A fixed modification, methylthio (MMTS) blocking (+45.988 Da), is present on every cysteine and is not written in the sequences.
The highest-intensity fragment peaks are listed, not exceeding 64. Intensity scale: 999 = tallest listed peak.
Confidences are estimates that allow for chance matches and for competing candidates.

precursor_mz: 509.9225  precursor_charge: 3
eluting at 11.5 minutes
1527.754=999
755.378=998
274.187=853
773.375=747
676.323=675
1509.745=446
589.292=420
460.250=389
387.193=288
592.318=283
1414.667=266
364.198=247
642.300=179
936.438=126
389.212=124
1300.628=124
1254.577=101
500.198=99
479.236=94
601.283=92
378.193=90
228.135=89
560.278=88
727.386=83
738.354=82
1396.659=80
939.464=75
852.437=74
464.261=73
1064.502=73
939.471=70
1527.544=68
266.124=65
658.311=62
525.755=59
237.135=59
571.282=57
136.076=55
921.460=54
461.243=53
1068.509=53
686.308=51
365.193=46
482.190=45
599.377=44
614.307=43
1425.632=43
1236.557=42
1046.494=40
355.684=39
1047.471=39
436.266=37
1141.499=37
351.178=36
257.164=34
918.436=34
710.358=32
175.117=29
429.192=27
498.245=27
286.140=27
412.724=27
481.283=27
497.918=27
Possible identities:
1. INVHQYPSEADVR | firm, 99%
PTMs: none; Chemical formula: C66H102N20O22; Theoretical neutral mass: 1526.7478 Da; Precursor error: -1.4 ppm; Protein: Aquaglyceroporin-1 (AQP1, Q6ZXT4); Position in protein: 6-18; Protein's organism: Trypanosoma brucei; Precursor neutral mass: 1526.746 Da
Fragment assignments: {"y1": 175.117, "y2": 274.187, "y3": 389.212, "y4": 460.250, "y5": 589.292, "y6": 676.323, "y7": 773.375, "y7²⁺": 387.193, "y8": 936.438, "y9": 1064.502, "y10²⁺": 601.283, "y11": 1300.628, "y12": 1414.667, "b2": 228.135, "b4": 464.261, "b5": 592.318, "b6": 755.378, "b6²⁺": 378.193, "b7": 852.437, "b8": 939.471, "b9": 1068.509, "b11": 1254.577, "y2-NH3": 257.164, "y5-H2O": 571.282, "y6-H2O": 658.311, "y8-H2O": 918.436, "y9-H2O": 1046.494, "y9-NH3": 1047.471, "y11-NH3²⁺": 642.300, "y12-H2O": 1396.659, "b6-NH3": 738.354, "b8-H2O": 921.460, "b9-H2O²⁺": 525.755, "b11-H2O": 1236.557, "a4": 436.266, "a6": 727.386, "parent": 1527.754, "int VH": 237.135, "int HQ": 266.124, "int ADV": 286.140, "int NVH": 351.178, "int VHQ": 365.193, "int NVHQ": 479.236, "int PSEAD": 500.198, "imm. Y": 136.076}

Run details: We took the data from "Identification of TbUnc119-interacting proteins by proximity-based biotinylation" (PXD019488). Origin (species): Trypanosoma brucei. Digestion was done with trypsin. MS used: TripleTOF 5600.